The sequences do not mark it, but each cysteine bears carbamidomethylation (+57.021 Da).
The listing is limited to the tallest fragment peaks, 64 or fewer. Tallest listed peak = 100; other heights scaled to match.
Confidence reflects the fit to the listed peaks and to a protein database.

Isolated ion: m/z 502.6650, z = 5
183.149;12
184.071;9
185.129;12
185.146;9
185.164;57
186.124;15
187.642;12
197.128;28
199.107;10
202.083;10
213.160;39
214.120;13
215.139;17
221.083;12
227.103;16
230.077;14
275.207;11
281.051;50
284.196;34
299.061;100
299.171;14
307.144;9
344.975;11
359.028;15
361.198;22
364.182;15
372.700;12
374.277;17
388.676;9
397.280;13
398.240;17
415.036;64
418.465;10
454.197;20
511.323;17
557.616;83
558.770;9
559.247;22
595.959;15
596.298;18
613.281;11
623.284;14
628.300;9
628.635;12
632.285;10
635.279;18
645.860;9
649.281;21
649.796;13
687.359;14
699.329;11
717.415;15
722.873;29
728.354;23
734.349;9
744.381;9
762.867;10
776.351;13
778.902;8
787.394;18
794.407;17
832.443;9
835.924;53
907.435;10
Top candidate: VIAINVNDPEAEKFHDIDDVKK
Match confidence: very high
PTMs: none
Elemental formula: C111H177N29O37
Monoisotopic mass: 2508.2860 Da
Explained intensity: 39%
Protein: inorganic diphosphatase (LOC100756805, A0A8C2M1F1)
Neutral mass: 2508.289 Da
Annotation:
275.207  y2
374.277  y3
187.642  y3++
717.415  y6
832.443  y7
687.359  y11++
722.873  y12++
787.394  y13++
835.924  y14++
557.616  y14+++
595.959  y15+++
213.160  b2
284.196  b3
397.280  b4
511.323  b5
185.164  a2
299.171  int. AIN
398.240  int. AINV
596.298  y15+++ isotope

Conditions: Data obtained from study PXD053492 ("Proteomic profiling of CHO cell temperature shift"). Sample organism: Cricetulus griseus. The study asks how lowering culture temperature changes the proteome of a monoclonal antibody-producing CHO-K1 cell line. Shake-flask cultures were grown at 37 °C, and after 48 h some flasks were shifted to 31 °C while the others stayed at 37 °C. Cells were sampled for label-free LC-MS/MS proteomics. Sample details: strain: CHO-K1 (monoclonal antibody producing); material: cells; medium: SFM-II; treatment: 37 °C (no shift). Cleavage enzyme: trypsin. The peptide ions were fragmented by HCD; the mass spectrometer was Orbitrap Eclipse.